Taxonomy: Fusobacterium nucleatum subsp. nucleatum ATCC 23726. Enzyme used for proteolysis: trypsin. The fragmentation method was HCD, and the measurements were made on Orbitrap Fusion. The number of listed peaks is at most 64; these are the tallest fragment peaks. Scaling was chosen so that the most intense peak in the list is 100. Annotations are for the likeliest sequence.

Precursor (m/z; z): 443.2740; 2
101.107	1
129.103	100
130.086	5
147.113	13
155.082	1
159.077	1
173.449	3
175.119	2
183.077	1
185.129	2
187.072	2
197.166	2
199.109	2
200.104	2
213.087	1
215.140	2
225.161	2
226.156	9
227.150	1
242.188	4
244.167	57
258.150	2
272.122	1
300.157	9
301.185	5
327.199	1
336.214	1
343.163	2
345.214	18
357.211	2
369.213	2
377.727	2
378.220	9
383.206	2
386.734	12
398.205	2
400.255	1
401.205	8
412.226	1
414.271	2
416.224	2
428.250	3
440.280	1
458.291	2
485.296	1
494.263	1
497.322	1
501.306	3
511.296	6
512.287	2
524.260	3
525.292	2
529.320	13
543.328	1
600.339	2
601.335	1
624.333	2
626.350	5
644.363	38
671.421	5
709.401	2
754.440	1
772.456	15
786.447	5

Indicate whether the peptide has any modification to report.
No modification to report.

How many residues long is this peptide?
Residue count: 8.

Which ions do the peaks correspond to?
147.113 y1 | 244.167 y2 | 345.214 y3 | 458.291 y4 | 644.363 y6 | 772.456 y7 | 386.734 y7 2+ | 242.188 b2 | 357.211 b3 | 428.250 b4 | 129.103 y1-H2O | 130.086 y1-NH3 | 226.156 y2-H2O | 327.199 y3-H2O | 440.280 y4-H2O | 626.350 y6-H2O | 754.440 y7-H2O | 377.727 y7-H2O 2+ | 378.220 y7-NH3 2+ | 225.161 b2-NH3 | 400.255 a4 | 159.077 DA-CO internal | 185.129 AI internal | 187.072 DA internal | 199.109 TP internal | 215.140 IT internal | 300.157 DAI internal | 401.205 DAIT internal | 101.107 K immonium

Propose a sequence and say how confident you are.
IKDAITPK [99%]

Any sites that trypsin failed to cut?
1 in total, after K2.

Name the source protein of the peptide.
UDP-4-keto-6-deoxy-N-acetylglucosamine 4-aminotransferase (pseC, D5RFF7), residues 113 to 120.